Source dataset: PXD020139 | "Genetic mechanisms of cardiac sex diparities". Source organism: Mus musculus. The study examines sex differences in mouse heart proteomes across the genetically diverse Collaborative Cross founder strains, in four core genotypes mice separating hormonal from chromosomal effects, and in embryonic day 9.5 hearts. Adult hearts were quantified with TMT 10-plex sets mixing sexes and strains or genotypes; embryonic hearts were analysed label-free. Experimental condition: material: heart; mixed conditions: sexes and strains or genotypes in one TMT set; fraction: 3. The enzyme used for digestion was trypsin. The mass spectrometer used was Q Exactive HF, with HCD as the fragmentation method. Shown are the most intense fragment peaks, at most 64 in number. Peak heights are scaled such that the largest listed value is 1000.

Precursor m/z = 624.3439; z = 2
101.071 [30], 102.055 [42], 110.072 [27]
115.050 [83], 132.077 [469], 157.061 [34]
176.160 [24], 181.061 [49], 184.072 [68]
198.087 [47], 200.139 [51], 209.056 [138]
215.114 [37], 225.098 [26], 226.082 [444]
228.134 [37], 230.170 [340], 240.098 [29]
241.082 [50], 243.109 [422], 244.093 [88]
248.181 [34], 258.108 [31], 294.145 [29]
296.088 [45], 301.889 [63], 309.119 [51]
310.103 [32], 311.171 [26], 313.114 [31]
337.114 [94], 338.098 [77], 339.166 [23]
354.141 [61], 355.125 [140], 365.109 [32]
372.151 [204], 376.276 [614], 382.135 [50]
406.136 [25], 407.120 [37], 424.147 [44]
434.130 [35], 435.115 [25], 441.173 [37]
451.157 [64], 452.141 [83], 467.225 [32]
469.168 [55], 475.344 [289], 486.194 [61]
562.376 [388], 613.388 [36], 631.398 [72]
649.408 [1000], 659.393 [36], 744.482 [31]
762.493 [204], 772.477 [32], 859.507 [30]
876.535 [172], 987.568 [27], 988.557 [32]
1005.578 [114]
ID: NQENISSVK(tmt)
Conf.: confident, 99%
PTMs: a TMT 6/10/11-plex tag on K9
Molecular formula: C49[13C]4H91N14[15N]O19
Calculated mass: 1246.6720 Da
Intensity explained: 71%
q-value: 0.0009
Source protein: Nebulette (Nebl, B7ZCI2)
Location: 741-749
Taxon: Mus musculus
Residues whose order the peaks leave open: N1-Q2
Assigned peaks: immonium Q 101.071 | immonium E 102.055 | int(NI-CO) 200.139 | a(2) 215.114 | b(2)-H2O 225.098 | b(2)-NH3 226.082 | int(NI) 228.134 | intact tag 230.170 | int(QE-H2O) 240.098 | b(2) 243.109 | int(EN) 244.093 | int(QE) 258.108 | b(3)-H2O 354.141 | b(3)-NH3 355.125 | b(3) 372.151 | y(1) 376.276 | b(4)-NH3 469.168 | y(2) 475.344 | b(4) 486.194 | y(3) 562.376 | y(4)-H2O 631.398 | y(4) 649.408 | y(5)-H2O 744.482 | y(5) 762.493 | y(6)-NH3 859.507 | y(6) 876.535 | y(7)-H2O 987.568 | y(7)-NH3 988.557 | y(7) 1005.578